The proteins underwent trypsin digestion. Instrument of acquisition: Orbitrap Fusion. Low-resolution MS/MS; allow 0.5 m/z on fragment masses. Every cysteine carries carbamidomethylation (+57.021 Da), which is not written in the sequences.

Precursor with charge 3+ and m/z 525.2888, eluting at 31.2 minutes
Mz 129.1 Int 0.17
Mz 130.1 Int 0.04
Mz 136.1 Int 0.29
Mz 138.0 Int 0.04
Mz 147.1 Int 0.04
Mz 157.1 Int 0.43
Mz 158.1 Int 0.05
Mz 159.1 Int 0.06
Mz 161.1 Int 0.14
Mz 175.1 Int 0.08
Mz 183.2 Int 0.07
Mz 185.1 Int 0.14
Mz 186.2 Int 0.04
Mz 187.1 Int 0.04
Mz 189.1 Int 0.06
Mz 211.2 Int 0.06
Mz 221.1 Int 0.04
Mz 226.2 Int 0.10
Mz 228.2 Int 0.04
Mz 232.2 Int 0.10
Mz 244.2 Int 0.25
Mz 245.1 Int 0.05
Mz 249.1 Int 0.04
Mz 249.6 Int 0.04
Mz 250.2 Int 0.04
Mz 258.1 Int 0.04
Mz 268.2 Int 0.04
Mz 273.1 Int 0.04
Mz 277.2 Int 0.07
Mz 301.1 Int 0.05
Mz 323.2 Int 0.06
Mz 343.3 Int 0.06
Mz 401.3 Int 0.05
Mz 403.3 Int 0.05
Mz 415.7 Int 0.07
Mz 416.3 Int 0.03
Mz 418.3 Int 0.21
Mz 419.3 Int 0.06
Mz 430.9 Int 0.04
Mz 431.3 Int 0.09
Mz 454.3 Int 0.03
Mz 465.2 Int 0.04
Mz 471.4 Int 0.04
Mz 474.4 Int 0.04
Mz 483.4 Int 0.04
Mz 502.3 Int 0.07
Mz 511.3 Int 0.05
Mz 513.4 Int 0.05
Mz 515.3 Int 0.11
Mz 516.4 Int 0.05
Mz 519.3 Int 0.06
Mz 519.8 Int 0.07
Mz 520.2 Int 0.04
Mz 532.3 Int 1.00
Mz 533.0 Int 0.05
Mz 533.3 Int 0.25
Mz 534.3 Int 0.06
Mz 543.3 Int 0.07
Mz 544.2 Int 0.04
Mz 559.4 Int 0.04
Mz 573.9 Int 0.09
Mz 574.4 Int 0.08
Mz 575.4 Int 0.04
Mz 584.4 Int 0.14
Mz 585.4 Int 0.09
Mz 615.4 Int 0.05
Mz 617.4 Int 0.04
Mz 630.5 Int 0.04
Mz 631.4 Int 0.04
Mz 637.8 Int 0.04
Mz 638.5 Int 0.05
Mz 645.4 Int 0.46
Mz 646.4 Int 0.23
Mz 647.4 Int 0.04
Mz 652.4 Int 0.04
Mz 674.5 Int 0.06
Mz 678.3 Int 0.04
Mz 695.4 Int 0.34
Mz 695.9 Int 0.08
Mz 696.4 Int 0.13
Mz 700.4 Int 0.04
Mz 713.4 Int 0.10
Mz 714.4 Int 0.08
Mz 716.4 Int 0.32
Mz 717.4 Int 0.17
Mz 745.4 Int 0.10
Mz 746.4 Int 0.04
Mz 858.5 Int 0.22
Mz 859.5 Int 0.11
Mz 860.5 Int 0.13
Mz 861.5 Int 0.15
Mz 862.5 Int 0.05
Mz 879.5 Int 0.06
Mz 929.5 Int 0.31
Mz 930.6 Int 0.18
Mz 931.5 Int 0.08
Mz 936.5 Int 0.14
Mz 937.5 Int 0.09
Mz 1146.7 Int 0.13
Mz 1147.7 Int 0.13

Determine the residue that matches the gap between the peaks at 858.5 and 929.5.
Between the peaks lies a gap of 71.0, matching alanine (A), for which the residue mass is 71.0.

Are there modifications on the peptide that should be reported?
Modifications to report: none.

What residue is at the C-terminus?
R, that is, arginine.

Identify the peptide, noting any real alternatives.
AIDKPLGYAINWGR [near certain]

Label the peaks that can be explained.
136.1 Imm-Y; 157.1 a2 or y1-18; 159.1 Imm-W; 175.1 y1; 185.1 b2; 232.2 y2; 418.3 y3; 419.3 y3 13C; 465.2 b9^2+; 515.3 y4-17; 516.4 y4-17 13C; 532.3 y4; 573.9 y10^2+; 638.5 b6; 645.4 y5; 646.4 y5 13C; 695.4 b7 or y12^2+; 700.4 b13^2+; 716.4 y6; 717.4 y6 13C; 858.5 b8; 859.5 b8 13C; 879.5 y7; 929.5 b9; 930.6 b9 13C; 936.5 y8; 937.5 y8 13C; 1146.7 y10